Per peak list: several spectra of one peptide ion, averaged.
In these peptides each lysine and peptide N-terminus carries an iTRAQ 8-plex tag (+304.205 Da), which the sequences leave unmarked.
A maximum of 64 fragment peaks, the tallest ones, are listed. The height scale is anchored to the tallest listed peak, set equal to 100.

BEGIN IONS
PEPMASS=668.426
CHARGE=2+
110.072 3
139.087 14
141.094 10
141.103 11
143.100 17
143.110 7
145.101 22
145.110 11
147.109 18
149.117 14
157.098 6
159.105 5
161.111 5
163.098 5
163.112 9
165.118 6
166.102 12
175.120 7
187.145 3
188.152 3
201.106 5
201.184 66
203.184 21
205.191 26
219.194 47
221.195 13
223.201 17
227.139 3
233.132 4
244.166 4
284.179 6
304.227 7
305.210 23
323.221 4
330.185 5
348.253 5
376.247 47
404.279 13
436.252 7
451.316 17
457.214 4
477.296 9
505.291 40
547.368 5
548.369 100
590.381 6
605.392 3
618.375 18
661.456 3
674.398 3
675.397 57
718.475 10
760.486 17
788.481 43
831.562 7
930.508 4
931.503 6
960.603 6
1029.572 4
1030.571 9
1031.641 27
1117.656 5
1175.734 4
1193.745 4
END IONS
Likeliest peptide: AELGIPK
ID confidence: confident
PTMs: only the fixed ones
Theoretical neutral mass: 1334.8383 Da
Bonds covered: 6 of 6
Source protein: Bifunctional aldehyde-alcohol dehydrogenase AdhE (adhE, P0A9Q7)
Peak identities: 305.210 = tag ion, 348.253 = a1, 376.247 = b1, 451.316 = y1, 477.296 = a2, 505.291 = b2, 548.369 = y2, 590.381 = a3, 618.375 = b3, 661.456 = y3, 675.397 = b4, 718.475 = y4, 760.486 = a5, 788.481 = b5, 831.562 = y5, 960.603 = y6

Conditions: Species: Escherichia coli. The fragmentation method was HCD.